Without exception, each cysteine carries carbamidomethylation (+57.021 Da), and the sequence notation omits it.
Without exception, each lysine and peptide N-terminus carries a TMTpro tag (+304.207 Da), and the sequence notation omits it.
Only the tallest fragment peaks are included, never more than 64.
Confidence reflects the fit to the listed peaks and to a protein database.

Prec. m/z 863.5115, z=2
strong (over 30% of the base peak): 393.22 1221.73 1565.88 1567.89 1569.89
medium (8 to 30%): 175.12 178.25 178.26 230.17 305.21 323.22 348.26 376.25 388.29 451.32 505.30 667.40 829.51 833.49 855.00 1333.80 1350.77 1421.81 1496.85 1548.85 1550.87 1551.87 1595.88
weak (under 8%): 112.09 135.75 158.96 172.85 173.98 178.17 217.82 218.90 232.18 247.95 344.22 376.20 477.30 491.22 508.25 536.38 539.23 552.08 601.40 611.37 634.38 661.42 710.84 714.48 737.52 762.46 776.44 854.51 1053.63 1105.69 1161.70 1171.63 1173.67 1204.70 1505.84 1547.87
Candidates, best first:
* AEPAKIDAFR (prob. 99%)
Modifications: only the fixed ones
Theoretical neutral mass: 1725.0070 Da
Intensity explained: 46%
Bond coverage: 7 of 9
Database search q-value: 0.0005
Measured neutral mass: 1725.008 Da
Stretches of unproven order: P3-A4, A8-F9
Annotation: y1 at 175.12; y3 at 393.22; y4 at 508.25; y6 at 1053.63; y8 at 1221.73; y8++ at 611.37; y9 at 1350.77; b1 at 376.25; b2 at 505.30; b5 at 1105.69; b7 at 1333.80; b7++ at 667.40; y3-NH3 at 376.20; y4-NH3 at 491.22; y8-NH3 at 1204.70; a1 at 348.26; a2 at 477.30; precursor-H2O++ at 854.51; precursor-NH3++ at 855.00; int PAK at 601.40; int KID at 661.42; int PAKI at 714.48; int PAKID at 829.51; imm R-NH3 at 112.09; whole tag at 305.21

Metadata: Biological source: Mus musculus. Recorded for this sample: material: heart. Protein digestion was performed with trypsin. Instrument: Orbitrap Fusion Lumos (fragmentation by HCD).